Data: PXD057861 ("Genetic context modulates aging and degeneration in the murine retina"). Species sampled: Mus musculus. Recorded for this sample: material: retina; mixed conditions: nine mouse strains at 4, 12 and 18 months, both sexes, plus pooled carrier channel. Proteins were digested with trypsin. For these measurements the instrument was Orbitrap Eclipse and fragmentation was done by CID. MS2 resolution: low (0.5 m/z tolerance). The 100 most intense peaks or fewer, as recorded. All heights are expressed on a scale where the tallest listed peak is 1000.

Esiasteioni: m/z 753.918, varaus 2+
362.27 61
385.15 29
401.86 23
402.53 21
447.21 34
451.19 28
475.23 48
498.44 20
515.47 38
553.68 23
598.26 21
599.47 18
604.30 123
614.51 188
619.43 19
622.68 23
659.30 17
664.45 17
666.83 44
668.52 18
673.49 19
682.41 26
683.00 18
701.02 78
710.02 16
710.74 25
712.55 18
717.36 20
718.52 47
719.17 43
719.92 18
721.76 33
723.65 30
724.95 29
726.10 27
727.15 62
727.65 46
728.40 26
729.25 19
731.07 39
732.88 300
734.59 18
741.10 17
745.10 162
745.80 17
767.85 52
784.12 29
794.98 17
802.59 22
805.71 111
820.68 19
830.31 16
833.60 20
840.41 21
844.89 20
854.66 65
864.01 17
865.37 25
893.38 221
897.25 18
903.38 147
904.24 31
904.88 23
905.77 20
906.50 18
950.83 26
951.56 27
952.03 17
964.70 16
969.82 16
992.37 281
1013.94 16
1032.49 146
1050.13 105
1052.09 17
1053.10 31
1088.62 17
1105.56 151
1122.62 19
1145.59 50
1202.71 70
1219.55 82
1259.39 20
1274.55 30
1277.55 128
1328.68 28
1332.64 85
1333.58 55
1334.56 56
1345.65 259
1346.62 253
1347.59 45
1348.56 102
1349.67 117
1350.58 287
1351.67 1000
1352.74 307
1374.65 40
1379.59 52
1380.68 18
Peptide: [TMTpro]-GIEC[Carbamidomethyl]EVINLR
Certainty: 0.99
Modifications: a TMTpro tag on the N-terminus and carbamidomethylation on C4
Calculated monoisotopic mass: 1505.8197 Da
Intensity explained: 28%
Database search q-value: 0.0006
Protein: Pyruvate dehydrogenase E1 component subunit beta, mitochondrial (Pdhb, Q9D051)
Location: 260-269
Measured neutral mass: 1505.821 Da
Specificity: one end was not made by the enzyme
Stretches of unproven order: C4-E5
Interpreted peaks:
ion	m/z
b1	362.27
y3-17	385.15
a2	447.21
b2	475.23
b3	604.30
y5	614.51
prec-18^2	745.10
a5	865.37
b5	893.38
y7	903.38
y7 13C	904.24
b6	992.37
y8	1032.49
b7	1105.56
y9	1145.59
b8	1219.55
b9	1332.64
b9 13C	1333.58